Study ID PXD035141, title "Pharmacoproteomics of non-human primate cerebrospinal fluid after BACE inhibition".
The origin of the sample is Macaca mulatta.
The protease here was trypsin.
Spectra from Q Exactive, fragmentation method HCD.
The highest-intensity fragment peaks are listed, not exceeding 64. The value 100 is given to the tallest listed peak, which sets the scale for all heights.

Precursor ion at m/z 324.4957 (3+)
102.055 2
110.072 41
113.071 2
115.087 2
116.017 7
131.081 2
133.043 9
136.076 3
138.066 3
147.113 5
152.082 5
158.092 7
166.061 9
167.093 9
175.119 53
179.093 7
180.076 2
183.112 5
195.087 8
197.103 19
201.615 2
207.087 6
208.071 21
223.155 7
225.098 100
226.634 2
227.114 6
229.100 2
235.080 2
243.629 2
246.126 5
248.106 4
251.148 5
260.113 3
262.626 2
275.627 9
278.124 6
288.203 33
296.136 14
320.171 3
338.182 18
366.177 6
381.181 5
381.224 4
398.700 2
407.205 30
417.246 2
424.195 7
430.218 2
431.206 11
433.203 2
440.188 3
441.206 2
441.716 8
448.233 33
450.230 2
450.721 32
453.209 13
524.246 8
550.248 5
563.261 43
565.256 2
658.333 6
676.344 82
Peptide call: ASHLDC(+57.02)IR
Assignment confidence: 0.99
PTMs: carbamidomethylation on C6; Elemental formula: C39H66N14O13S; Monoisotopic mass: 970.4654 Da; Precursor neutral mass: 970.465 Da
Ion assignments: internal SH 225.098; y5+ 676.344; y1+ 175.119; y4+ 563.261; immonium H 110.072; y3+ 448.233; y2+ 288.203; y7++ 450.721; y6++ 407.205; internal SH-CO 197.103; internal SHL 338.182; b3+ 296.136; internal SHLD 453.209; y3-NH3+ 431.206; immonium C(cam) 133.043; y7-H2O++ 441.716; b5+ 524.246; internal HL-CO 223.155; y1-NH3+ 158.092; internal SH-H2O 207.087; y5-H2O+ 658.333; b3-H2O+ 278.124; internal HLD 366.177; internal HL 251.148; internal SHL-H2O 320.171; a2+ 131.081; b5++ 262.626